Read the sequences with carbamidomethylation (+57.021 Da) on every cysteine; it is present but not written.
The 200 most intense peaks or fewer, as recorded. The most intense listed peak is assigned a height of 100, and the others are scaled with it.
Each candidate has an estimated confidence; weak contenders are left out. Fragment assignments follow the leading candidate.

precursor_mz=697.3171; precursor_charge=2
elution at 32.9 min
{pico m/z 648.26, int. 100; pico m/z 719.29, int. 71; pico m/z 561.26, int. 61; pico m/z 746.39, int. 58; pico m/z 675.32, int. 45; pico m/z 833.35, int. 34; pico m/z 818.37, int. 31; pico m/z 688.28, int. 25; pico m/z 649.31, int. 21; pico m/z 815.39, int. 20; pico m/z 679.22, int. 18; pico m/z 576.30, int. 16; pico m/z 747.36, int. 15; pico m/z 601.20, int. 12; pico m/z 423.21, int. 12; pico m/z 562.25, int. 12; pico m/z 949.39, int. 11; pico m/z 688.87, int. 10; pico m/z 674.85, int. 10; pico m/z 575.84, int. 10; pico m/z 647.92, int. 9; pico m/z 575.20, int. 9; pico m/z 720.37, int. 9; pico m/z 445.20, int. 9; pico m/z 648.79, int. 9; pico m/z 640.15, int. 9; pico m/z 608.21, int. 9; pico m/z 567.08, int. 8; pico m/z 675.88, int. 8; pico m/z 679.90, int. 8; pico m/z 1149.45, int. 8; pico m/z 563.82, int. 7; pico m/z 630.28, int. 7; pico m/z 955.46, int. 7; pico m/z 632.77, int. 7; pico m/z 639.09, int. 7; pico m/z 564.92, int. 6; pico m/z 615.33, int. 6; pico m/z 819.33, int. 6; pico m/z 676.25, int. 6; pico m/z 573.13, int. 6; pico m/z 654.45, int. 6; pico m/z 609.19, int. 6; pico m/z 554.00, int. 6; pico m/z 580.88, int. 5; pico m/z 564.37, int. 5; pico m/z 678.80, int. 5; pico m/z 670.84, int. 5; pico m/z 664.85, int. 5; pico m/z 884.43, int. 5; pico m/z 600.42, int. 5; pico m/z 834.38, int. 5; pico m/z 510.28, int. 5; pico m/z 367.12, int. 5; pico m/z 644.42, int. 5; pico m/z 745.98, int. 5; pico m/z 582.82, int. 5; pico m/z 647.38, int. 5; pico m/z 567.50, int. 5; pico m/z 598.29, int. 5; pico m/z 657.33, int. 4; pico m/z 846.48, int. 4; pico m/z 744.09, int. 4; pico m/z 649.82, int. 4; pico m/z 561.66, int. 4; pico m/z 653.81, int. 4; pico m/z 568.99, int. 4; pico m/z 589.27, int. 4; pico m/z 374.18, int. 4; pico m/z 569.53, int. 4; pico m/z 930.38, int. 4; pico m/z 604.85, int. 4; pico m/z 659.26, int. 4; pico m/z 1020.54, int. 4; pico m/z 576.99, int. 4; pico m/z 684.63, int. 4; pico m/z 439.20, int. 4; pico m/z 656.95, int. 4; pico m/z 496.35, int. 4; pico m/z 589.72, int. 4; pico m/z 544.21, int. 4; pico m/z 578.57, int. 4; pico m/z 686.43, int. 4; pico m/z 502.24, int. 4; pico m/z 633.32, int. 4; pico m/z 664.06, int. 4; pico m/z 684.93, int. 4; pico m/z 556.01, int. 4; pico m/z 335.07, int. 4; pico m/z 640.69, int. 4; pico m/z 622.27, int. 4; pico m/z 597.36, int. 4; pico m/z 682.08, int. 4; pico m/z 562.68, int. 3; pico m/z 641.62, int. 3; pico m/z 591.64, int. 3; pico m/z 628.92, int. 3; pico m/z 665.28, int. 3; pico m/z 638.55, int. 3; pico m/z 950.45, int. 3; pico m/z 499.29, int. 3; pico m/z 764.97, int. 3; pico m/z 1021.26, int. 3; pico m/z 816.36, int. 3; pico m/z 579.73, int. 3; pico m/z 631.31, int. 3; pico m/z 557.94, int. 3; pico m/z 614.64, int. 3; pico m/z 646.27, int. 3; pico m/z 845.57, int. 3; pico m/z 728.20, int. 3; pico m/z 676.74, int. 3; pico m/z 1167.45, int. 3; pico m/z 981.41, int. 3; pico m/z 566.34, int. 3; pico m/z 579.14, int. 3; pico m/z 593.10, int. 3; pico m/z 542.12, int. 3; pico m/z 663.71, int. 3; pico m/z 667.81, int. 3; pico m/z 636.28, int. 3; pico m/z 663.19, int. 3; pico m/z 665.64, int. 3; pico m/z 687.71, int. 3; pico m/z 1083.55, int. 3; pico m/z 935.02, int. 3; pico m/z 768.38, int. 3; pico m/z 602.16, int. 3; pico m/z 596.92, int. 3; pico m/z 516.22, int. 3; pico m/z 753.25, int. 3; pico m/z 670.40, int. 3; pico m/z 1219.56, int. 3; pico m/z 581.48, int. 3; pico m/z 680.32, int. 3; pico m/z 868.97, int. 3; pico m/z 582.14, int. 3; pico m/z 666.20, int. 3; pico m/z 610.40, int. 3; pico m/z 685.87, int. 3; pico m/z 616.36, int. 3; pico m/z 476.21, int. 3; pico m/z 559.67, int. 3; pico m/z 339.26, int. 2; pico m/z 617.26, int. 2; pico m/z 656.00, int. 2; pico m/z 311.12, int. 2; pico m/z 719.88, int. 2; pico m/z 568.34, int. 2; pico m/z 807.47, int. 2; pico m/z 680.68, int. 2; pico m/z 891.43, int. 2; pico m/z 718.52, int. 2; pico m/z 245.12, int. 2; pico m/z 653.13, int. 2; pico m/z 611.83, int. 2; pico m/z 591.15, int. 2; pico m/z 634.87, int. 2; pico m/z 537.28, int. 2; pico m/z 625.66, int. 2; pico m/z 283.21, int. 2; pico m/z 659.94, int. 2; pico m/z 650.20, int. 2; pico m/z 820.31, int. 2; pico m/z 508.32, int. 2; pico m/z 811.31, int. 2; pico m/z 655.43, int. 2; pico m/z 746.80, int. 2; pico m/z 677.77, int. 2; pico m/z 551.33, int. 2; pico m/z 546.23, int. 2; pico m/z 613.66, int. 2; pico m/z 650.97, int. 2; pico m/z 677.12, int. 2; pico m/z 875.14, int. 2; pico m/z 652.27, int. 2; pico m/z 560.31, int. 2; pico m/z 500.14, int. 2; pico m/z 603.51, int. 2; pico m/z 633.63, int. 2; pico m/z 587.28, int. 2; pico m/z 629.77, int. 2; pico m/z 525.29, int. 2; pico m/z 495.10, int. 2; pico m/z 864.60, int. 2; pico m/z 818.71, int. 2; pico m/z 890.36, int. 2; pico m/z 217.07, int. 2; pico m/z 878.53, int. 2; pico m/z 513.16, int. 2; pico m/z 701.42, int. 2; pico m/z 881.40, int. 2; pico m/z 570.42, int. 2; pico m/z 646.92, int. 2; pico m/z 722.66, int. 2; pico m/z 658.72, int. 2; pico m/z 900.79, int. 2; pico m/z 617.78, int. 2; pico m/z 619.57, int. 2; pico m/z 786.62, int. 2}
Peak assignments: b2 at 245.12 | y2 at 335.07 | b3 at 374.18 | b4 at 445.20 | y4 at 561.26 | y10^2 at 575.20 | b5 at 576.30 | y5 at 648.26 | b6-H2O at 657.33 | b6 at 675.32 | p-H2O^2 at 688.28 | y6 at 719.29 | b7 at 746.39 | b8-H2O at 815.39 | b8-H2O 13C at 816.36 | y7 at 818.37 | b8 at 833.35 | b8 13C at 834.38 | b9 at 930.38 | y8 at 949.39 | y8 13C at 950.45 | y10 at 1149.45 | b11 at 1219.56
Potential peptides:
#1 IMEAMVASPECR, high
Modified residues: only the fixed ones | Chemical formula: C56H96N16O19S3 | Calculated monoisotopic mass: 1392.6200 Da | Share of listed intensity explained: 42% | Order taken from the database: I1-M2

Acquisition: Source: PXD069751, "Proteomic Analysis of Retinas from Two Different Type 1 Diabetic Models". Source species: Mus musculus. Experimental condition: material: retina. Protease for the digest: trypsin. Fragmentation was carried out by CID, with Orbitrap Eclipse as the instrument. Fragment masses are of low resolution, good to about 0.5 m/z.